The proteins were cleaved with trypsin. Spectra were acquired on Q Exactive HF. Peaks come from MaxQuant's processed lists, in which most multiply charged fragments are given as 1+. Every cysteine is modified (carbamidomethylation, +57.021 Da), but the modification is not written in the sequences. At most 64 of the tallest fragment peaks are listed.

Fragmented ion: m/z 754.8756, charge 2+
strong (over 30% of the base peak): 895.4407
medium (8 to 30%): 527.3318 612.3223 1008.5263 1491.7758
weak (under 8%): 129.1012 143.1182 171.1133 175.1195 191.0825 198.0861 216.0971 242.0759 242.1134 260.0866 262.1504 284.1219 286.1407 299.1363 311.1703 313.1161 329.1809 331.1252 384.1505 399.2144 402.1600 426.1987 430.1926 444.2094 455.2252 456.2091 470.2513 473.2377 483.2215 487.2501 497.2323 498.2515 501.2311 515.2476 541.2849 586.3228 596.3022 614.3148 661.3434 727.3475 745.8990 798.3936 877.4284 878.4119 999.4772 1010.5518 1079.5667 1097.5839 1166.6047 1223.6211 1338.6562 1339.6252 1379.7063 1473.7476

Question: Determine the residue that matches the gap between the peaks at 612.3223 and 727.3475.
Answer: The gap amounts to 115.0252; the matching residue is aspartate (D) at residue mass 115.0269.

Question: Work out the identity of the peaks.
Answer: y1 (175.1195), y2 (262.1504), y3 (399.2144), y4 (470.2513), y5 (541.2849), y6 (612.3223), y7 (727.3475), y8 (798.3936), y9 (895.4407), y10 (1008.5263), y11 (1079.5667), y12 (1166.6047), y13 (1223.6211), y14 (1338.6562), b2 (171.1133), b3 (286.1407), b5 (430.1926), b6 (501.2311), b7 (614.3148), y9-18 (877.4284), y9-17 (878.4119), b6-18 (483.2215), b7-18 (596.3022), a2 (143.1182), a6 (473.2377), a7 (586.3228), internal GSA-18 (198.0861), internal GSA (216.0971), internal DGS-18 (242.0759), internal DGS (260.0866), internal GSAL (329.1809), internal ADGS (331.1252), internal PADAA (426.1987)

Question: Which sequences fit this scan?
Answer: VADGSALPADAAAHSR (very high, 99%)

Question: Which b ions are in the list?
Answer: b2, b3, b5, b6 and b7.

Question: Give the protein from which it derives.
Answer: Lysine--tRNA ligase (lysS, A0ABY3Z3N2), residues 388 to 403.

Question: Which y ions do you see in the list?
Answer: y1, y2, y3, y4, y5, y6, y7, y8, y9, y10, y11, y12, y13 and y14.

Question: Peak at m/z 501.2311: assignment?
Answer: The identity of the m/z 501.2311 peak is b6: the first 6 residues (VADGSA), charge 1+.